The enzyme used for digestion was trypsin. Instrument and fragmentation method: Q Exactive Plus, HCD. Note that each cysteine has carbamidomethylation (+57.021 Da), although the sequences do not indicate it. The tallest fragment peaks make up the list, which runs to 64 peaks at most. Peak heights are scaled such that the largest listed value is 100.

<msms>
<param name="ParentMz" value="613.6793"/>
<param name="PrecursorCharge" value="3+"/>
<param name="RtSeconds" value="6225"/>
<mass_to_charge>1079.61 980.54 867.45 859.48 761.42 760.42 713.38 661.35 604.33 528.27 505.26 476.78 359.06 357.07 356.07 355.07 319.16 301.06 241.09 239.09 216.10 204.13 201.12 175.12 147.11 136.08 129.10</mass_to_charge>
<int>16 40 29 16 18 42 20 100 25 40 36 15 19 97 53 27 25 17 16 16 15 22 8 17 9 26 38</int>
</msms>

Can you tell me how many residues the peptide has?
It contains 19 residues.

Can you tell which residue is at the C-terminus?
K (lysine).

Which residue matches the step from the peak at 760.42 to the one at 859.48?
Peak-to-peak difference 99.06; matches valine (V), residue mass 99.07.

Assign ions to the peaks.
y1 +K at 147.11 | y2 +G at 204.13 | y3 +D at 319.16 | y5 +SV at 505.26 | y6 +V at 604.33 | y7 +G at 661.35 | y8 +V at 760.42 | y9 +V at 859.48 | b7 at 713.38 | b9 +PG at 867.45 | b10 +I at 980.54 | b11 +V at 1079.61 | y1-H2O at 129.10

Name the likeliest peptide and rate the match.
  IKDEVGAPGIVVGVSVDGK (0.99)

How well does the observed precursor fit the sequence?
Using the theoretical m/z of 613.6789, one obtains an error of +0.6 ppm.

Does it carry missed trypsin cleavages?
Cleavage was missed after K2, for a total of 1.

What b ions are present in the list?
b7, b9, b10 and b11.

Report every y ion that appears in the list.
y1, y2, y3, y5, y6, y7, y8 and y9.